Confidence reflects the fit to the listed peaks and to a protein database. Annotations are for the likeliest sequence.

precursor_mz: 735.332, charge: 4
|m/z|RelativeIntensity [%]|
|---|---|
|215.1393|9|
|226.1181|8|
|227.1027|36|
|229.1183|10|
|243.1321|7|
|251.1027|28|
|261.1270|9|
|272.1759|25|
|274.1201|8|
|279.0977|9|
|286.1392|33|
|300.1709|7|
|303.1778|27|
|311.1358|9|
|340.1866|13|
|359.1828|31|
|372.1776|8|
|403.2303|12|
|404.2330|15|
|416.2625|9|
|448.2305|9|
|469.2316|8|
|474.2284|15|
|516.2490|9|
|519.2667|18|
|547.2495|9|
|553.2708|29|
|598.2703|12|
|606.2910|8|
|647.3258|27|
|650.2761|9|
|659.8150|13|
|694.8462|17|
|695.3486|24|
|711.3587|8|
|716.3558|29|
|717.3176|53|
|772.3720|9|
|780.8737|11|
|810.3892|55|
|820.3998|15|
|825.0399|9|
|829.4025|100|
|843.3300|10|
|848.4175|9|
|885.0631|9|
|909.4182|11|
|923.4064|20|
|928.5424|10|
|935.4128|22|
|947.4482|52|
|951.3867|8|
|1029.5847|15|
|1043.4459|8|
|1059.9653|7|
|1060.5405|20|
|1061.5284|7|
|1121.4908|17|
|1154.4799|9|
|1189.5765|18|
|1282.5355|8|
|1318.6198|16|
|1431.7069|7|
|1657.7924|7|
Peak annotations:
- 448.2305: y3
- 519.2667: y4
- 647.3258: y5
- 810.3892: y6
- 947.4482: y7
- 474.2284: y7++
- 1060.5405: y8
- 1189.5765: y9
- 1318.6198: y10
- 659.8150: y10++
- 1431.7069: y11
- 716.3558: y11++
- 780.8737: y12++
- 1657.7924: y13
- 829.4025: y13++
- 553.2708: y13+++
- 909.4182: y14++
- 1059.9653: y16++
- 885.0631: y20+++
- 923.4064: y21+++
- 286.1392: b3
- 935.4128: b8
- 1121.4908: b9
- 359.1828: y2-H2O
- 215.1393: internal EL-CO
- 227.1027: internal PE
- 229.1183: internal LD
- 243.1321: internal EL
- 251.1027: internal DY-CO
- 274.1201: internal AW(+15.99)
- 279.0977: internal DY
- 340.1866: internal PEL
- 372.1776: internal ELE
- 469.2316: internal PELE
- 598.2703: internal PELEE
- 711.3587: internal PELEEL
Best candidate: GLDYENKDWC(+57.02)PELEELHYQAAW(+15.99)R
Probability: 70%
Observed mass: 2937.299 Da

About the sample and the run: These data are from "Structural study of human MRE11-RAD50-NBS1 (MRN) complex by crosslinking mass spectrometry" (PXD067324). The sample under study is from Homo sapiens. Crosslinking mass spectrometry of purified recombinant human MRE11-RAD50-NBS1 (MRN) complex bound to DNA in the presence of ATM, to support cryo-EM structural models of DNA end sensing. One crosslinked gel sample was injected twice with two stepped collision energy settings. Sample details: material: purified recombinant MRN complex with ATM and DNA; strain: Expi293F (expression host); treatment: BS3 crosslinking with 80 bp dsDNA, ATP and ATM; extract: in-gel trypsin digest. The sample was digested using trypsin. Tandem mass spectra were obtained on Orbitrap Exploris 480. The software merged each recognised isotope cluster into one peak at charge 1.